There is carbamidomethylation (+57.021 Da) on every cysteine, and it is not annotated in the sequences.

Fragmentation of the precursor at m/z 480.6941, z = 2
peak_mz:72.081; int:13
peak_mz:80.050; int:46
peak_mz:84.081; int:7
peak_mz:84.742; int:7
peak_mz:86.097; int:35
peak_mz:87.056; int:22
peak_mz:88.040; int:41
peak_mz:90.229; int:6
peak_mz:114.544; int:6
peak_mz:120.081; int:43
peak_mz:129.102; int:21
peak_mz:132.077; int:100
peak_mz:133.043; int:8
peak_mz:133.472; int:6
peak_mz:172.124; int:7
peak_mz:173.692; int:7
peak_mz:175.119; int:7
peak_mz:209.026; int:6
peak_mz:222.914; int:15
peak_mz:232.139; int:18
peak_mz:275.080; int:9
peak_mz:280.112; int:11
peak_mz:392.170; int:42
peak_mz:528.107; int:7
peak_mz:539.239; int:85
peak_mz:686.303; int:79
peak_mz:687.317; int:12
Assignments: 175.119 = y1 +R, 232.139 = y2 +G, 392.170 = y3 +C, 539.239 = y4 +F, 686.303 = y5 +F, 275.080 = b2 +NC, 87.056 = a1, 120.081 = imm. F, 133.043 = imm. C(cam)
Top candidate: NCFFCGR
Probability correct: 99%
Chemical formula: C40H57N13O11S2 | Calculated mass: 959.3742 Da | Matched intensity: 47% | Backbone bonds with an ion: 5 of 6 | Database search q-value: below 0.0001 | Measured neutral mass: 959.374 Da | Order not fixed by the main ion series: N1-C2

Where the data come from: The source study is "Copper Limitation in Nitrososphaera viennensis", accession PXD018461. Organism: Nitrososphaera viennensis EN76. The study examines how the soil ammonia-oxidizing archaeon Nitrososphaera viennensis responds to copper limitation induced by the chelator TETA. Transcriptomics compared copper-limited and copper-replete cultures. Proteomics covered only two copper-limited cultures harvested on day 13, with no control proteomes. Sample conditions: strain: EN76; material: cells; treatment: copper limitation (TETA chelator); time: 13 days; extract: TRIzol protein extract. Digestion enzyme: trypsin. The instrument in this experiment was Q Exactive Plus. Note that fragments of known charge are reported as if singly charged.